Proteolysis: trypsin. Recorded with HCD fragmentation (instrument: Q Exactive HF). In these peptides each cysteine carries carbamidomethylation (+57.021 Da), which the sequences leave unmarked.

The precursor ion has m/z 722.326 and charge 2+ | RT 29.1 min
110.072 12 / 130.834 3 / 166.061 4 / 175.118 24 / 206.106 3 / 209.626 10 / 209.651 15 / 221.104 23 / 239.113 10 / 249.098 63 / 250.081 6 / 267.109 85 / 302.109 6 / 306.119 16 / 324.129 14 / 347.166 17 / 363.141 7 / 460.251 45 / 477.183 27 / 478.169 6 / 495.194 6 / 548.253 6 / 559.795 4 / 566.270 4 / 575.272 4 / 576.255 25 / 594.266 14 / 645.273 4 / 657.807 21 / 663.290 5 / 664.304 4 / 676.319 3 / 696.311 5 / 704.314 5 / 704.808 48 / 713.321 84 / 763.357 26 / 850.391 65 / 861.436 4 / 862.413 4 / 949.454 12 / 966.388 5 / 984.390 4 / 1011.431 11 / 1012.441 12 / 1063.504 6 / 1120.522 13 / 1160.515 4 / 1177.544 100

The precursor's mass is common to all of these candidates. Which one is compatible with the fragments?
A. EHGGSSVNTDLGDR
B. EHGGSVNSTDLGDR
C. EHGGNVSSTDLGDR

It's C: EHGGNVSSTDLGDR. The number of matched b and y ions is 12 for A, 13 for B and 17 for C.

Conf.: 99%
Fragment ions: y1 at 175.12 | y3 at 347.17 | y4 at 460.25 | y5 at 575.27 | y6 at 676.32 | y7 at 763.36 | y8 at 850.39 | y9 at 949.45 | y10 at 1063.50 | y11 at 1120.52 | y12 at 1177.54 | y13(2+) at 657.81 | b2 at 267.11 | b3 at 324.13 | b5 at 495.19 | b6 at 594.27 | b10 at 984.39 | y12-17 at 1160.52 | b2-18 at 249.10 | b3-18 at 306.12 | b4-18 at 363.14 | b5-18 at 477.18 | b5-17 at 478.17 | b6-18 at 576.26 | b7-18 at 663.29 | b10-18 at 966.39 | a2 at 239.11 | a6 at 566.27 | p-18(2+) at 713.32 | immonium H at 110.07